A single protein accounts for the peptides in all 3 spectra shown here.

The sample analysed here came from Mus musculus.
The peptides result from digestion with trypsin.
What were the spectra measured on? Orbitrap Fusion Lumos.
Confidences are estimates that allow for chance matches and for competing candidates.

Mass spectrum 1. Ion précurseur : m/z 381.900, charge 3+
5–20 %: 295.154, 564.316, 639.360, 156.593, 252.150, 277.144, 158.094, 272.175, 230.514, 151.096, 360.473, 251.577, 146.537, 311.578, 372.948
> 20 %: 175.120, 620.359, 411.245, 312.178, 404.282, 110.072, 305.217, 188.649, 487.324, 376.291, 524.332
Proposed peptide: [+304.2071]-VTDLVHR
Conf.: 0.99
Alternatives: none found
Ions assigned: 110.072 imm. H, 156.593 y2 2+, 158.094 y1-NH3, 175.120 y1, 295.154 y2-NH3, 305.217 cleaved tag, 312.178 y2, 376.291 a1, 404.282 b1, 411.245 y3, 487.324 b2-H2O, 524.332 y4, 620.359 b3, 639.360 y5

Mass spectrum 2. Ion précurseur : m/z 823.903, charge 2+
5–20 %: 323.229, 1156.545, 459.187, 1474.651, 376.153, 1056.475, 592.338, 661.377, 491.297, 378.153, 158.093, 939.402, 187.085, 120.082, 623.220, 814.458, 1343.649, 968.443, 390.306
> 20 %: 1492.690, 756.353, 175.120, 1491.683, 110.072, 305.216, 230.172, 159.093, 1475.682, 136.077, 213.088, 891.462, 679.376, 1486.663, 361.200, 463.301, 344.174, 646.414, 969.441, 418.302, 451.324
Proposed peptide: [+304.2071]-WTSPDYTMWR
Conf.: 0.99
Alternatives: none found
Ions assigned: 136.077 imm. Y, 158.093 y1-NH3, 159.093 imm. W, 175.120 y1, 305.216 cleaved tag, 344.174 y2-NH3, 361.200 y2, 376.153 internal PDY, 463.301 a1, 491.297 b1, 592.338 b2, 679.376 b3, 756.353 y5, 891.462 b5, 968.443 y7

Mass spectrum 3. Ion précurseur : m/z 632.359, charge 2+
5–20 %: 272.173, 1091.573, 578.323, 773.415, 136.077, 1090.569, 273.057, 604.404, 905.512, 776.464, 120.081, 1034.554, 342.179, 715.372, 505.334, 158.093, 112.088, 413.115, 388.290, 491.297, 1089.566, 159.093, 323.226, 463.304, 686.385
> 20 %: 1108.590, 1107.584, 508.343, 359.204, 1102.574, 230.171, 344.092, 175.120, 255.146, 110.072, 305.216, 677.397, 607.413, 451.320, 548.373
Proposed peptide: [+304.2071]-WSVVESPR
Conf.: 0.99
Alternatives: none found
Ions assigned: 112.088 imm. R-NH3, 158.093 y1-NH3, 159.093 imm. W, 175.120 y1, 255.146 y2-NH3, 272.173 y2, 305.216 cleaved tag, 342.179 y3-NH3, 359.204 y3, 463.304 a1, 491.297 b1, 578.323 b2, 677.397 b3, 686.385 y6, 773.415 y7, 776.464 b4, 905.512 b5

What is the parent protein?
Teneurin-2 (Tenm2, Q9WTS5).